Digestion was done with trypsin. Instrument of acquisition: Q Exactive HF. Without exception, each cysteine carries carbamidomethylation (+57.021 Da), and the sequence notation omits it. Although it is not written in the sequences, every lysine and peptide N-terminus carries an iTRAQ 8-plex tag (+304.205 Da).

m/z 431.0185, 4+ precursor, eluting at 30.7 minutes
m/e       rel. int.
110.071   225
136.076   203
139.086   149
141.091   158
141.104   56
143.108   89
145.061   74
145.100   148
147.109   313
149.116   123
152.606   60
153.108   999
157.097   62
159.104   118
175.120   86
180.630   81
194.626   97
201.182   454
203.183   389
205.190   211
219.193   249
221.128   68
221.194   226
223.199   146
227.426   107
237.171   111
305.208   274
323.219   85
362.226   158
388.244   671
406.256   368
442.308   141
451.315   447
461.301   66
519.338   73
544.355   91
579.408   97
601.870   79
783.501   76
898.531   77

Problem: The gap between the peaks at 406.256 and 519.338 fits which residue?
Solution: A residue mass of 113.084, that of leucine or isoleucine (L/I), matches the observed gap of 113.082.

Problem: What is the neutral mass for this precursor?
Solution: From (m/z − 1.00728) × 4 we get 1720.045 Da.

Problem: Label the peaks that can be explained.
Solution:
- tag ion, 305.208
- b(1), 406.256
- y(2) 2+, 442.308
- y(1), 451.315
- b(2), 519.338
- y(4) 2+, 544.355
- y(5) 2+, 601.870

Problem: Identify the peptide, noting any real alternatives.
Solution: TLDGFKK
Probability: 0.90

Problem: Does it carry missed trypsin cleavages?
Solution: Missed after K6; count 1.

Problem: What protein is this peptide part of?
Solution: Protein disulfide-isomerase (A0A8C2S2P6), residues 464 to 470; number of other genes with the same peptide: 3.

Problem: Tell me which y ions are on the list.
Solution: y1, y2, y4 and y5.